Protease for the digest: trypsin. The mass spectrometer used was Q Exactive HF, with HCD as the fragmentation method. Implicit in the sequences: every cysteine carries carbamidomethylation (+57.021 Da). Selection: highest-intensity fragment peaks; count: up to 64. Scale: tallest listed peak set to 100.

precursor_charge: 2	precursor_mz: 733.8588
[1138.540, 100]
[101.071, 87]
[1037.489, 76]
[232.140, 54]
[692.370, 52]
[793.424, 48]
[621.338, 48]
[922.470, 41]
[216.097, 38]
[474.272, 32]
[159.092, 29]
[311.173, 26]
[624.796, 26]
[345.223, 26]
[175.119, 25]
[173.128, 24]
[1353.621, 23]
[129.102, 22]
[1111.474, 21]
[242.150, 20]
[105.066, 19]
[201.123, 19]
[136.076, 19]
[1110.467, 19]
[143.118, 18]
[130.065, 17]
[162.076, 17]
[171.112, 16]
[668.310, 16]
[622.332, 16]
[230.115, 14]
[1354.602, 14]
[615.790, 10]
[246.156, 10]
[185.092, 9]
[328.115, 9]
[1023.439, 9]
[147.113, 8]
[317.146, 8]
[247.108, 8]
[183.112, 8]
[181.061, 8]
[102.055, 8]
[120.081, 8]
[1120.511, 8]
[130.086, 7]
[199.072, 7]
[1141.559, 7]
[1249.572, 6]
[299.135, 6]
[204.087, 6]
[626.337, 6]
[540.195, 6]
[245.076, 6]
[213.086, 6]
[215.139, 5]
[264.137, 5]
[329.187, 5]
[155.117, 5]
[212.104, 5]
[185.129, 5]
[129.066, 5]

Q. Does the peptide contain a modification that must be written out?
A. No, nothing to report.

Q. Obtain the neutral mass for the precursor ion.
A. First m/z − 1.00728, then × 2: 1465.703 Da.

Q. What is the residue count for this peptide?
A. A total of 13 residues.

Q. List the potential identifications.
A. ISQTDETAFEIGR
Confidence in the match: 99%

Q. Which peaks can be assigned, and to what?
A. 101.071 immonium Q, 102.055 immonium E, 120.081 immonium F, 143.118 internal-IG-CO, 171.112 internal-IG, 173.128 a2, 175.119 y1, 183.112 b2-H2O, 201.123 b2, 212.104 internal-QT-H2O, 216.097 internal-SQ, 230.115 internal-QT, 232.140 y2, 245.076 internal-DE, 299.135 internal-SQT-H2O, 311.173 b3-H2O, 317.146 internal-SQT, 329.187 b3, 345.223 y3, 474.272 y4, 621.338 y5, 624.796 y11-H2O++, 668.310 y12-H2O++, 692.370 y6, 793.424 y7, 922.470 y8, 1037.489 y9, 1120.511 y10-H2O, 1138.540 y10, 1249.572 y11-NH3, 1353.621 y12

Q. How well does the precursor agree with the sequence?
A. Error in ppm: -1.3 (calculated m/z 733.8597).